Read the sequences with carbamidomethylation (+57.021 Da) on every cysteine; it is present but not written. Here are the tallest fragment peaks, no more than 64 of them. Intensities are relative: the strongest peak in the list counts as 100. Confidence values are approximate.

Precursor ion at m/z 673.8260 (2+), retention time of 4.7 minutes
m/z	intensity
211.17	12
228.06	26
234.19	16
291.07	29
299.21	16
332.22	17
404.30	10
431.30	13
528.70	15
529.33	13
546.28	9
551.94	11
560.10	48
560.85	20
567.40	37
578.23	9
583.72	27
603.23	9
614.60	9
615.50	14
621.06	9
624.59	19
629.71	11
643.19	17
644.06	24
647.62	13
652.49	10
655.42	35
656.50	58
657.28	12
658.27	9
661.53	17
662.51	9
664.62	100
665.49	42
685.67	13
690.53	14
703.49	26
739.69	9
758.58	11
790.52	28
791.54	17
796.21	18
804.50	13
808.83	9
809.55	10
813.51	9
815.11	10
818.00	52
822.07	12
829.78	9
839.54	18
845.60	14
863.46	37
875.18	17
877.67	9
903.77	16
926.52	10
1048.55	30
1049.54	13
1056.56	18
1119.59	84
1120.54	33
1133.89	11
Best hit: VQAGQCGNQIGSK
Certainty: 99%
Could also be: none found
Modifications: only the fixed ones
Calculated mass: 1345.6408 Da
Error: -2.5 ppm
Intensity explained: 34%
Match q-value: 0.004
Protein: Tubulin beta chain (TB927.1.2330, Q4GYY6)
Species: Trypanosoma brucei
Cleavage: one end was not made by the enzyme
Matched peaks: b2-NH3 211.17 | b2 228.06 | y2 234.19 | b3 299.21 | y4 404.30 | y12 2+ 624.59 | p-H2O 2+ 664.62 | y7 703.49 | y8 863.46 | b9-NH3 926.52 | y10 1048.55 | y10 M+1 1049.54 | b10 1056.56 | y11 1119.59 | y11 M+1 1120.54

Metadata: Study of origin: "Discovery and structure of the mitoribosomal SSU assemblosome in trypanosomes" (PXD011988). The sample originates from Trypanosoma brucei brucei TREU927. The sample: strain: TREU927; material: affinity-purified mitoribosomal small subunit assembly intermediate. Cleaved with trypsin. The spectra were recorded on LTQ Orbitrap Elite. Low-resolution MS/MS; allow 0.5 m/z on fragment masses.